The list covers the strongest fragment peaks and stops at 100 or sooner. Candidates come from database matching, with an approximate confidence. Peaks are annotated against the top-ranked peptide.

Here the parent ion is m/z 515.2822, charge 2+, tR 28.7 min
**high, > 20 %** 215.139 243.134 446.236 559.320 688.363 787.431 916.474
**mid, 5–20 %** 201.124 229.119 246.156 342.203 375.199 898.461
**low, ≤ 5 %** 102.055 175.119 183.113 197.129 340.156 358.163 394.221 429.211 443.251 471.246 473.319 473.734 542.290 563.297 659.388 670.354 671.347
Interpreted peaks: 102.055 Imm-E, 175.119 y1, 201.124 internal-EV-CO, 215.139 a2, 229.119 internal-EV, 243.134 b2, 246.156 y2, 342.203 b3, 358.163 internal-EVE, 375.199 y3, 394.221 y7++, 429.211 y4-NH3, 443.251 a4, 446.236 y4, 471.246 b4, 542.290 y5-NH3, 559.320 y5, 670.354 y6-H2O, 688.363 y6, 787.431 y7, 898.461 y8-H2O, 916.474 y8
Candidate peptides: {"LEVELAQ(deam)AR": "99%"}
Molecular formula: C44H76N12O16 | Calculated monoisotopic mass: 1028.5502 Da | Error: -0.4 ppm | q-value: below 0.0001 | Protein match: Cell wall synthesis protein Wag31 (FEAC_18950, A0A0D8FTG4) | Order not fixed by the main ion series: none

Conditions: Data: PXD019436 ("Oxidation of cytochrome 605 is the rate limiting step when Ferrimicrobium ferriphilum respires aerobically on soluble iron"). The sample material stems from Ferrimicrobium acidiphilum DSM 19497. Recorded for this sample: strain: DSM 19497; material: cells. Cleaved with trypsin. Run on Orbitrap Fusion, fragmented with HCD.